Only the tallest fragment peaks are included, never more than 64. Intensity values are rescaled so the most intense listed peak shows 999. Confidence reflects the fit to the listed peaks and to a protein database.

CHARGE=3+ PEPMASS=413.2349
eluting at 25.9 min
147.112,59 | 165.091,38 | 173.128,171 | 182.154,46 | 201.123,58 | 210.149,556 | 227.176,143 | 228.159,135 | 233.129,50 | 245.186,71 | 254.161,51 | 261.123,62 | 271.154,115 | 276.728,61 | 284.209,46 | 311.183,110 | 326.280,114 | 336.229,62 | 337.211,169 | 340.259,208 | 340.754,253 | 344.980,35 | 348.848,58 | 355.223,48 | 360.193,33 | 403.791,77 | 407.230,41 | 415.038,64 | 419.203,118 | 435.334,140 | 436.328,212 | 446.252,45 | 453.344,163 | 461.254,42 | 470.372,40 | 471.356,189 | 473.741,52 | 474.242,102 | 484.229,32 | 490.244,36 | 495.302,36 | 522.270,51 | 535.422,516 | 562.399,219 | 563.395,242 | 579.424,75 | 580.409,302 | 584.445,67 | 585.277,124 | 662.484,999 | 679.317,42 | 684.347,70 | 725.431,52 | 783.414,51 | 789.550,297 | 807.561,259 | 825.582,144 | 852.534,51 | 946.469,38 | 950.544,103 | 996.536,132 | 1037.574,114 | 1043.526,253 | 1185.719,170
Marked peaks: y1 +K (147.112) | y6 (725.431) | y8 +PQ (950.544) | y9 +S (1037.574) | b2 +SL (201.123) | a2 (173.128) | prec-H2O+++ (407.230)
First choice: SLSPQLQHLSK
Certainty: probable
Alternative assignments: none close
Error: +0.2 ppm | Intensity explained: 7% | Cleavages seen: 4 of 10 | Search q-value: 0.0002 | Taxon: Candida albicans | Precursor neutral mass: 1236.683 Da

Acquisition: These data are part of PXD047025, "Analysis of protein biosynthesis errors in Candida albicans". The sample comes from Candida albicans. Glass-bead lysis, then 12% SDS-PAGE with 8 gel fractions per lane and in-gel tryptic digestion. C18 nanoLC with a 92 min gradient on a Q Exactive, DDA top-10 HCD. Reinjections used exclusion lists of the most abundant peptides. Sample conditions: strain: T0; genotype: wild type; material: cells; medium: YPD; time: exponential phase (OD 1.0-1.5). Digestion was done with trypsin. The spectra were recorded on Q Exactive.